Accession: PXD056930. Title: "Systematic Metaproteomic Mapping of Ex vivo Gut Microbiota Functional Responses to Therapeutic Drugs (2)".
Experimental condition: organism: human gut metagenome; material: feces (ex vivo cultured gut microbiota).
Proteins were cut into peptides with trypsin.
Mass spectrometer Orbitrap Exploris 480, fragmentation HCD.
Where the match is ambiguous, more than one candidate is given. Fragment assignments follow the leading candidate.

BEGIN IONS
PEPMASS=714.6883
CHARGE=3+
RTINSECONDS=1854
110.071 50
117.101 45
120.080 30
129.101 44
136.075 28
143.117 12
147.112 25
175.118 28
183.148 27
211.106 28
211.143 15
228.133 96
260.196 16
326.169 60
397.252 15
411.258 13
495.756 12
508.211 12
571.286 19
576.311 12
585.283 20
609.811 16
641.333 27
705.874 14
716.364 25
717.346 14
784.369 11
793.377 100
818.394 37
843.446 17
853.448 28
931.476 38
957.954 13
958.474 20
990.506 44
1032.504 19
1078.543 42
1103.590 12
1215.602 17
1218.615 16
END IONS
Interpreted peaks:
175.12 → y1 +R
717.35 → y6
818.39 → y7 +T
931.48 → y8 +I
1078.54 → y9 +F
1215.60 → y10 +H
793.38 → y14 2+
957.95 → y17 2+ +ITD
228.13 → b2 +VQ
784.37 → y14-H2O 2+
211.11 → b2-NH3
508.21 → int(PGDTH)
110.07 → Imm-H
120.08 → Imm-F
Leading candidate: VQITDPGDTHFITGEQVER
Confidence in the match: fairly confident
Modified residues: none
Elemental formula: C92H144N26O33
Cleavages seen: 8 of 18
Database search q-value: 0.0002
Order taken from the database: V1-Q2, I3-D5, P6-T9, G14-E18